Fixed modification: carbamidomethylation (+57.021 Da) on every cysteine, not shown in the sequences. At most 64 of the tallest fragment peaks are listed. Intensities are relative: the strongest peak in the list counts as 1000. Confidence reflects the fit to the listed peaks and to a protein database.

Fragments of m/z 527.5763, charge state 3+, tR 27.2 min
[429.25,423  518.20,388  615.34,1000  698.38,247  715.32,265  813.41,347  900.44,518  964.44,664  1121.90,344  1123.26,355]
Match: SLDSDVSDM[Oxidation]SVNAPK (fairly confident)
Modifications: oxidation on M9
Matched intensity: 79%
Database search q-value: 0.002
Neutral mass: 1579.707 Da
Peptide ends: one end was not made by the enzyme
Peak assignments:
* 429.25 = y4
* 615.34 = y6
* 964.44 = y9
* 518.20 = b5
* 698.38 = y7-CH4SO
* 813.41 = y8-CH4SO
* 900.44 = y9-CH4SO

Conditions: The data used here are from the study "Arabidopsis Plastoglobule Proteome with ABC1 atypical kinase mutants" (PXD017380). Taxonomy: Arabidopsis thaliana. Sample details: strain: Col-0; time: 2.5 weeks growth; medium: soil, 16 hour photoperiod. Enzymatic digestion was performed using trypsin. What were the spectra measured on? Q Exactive.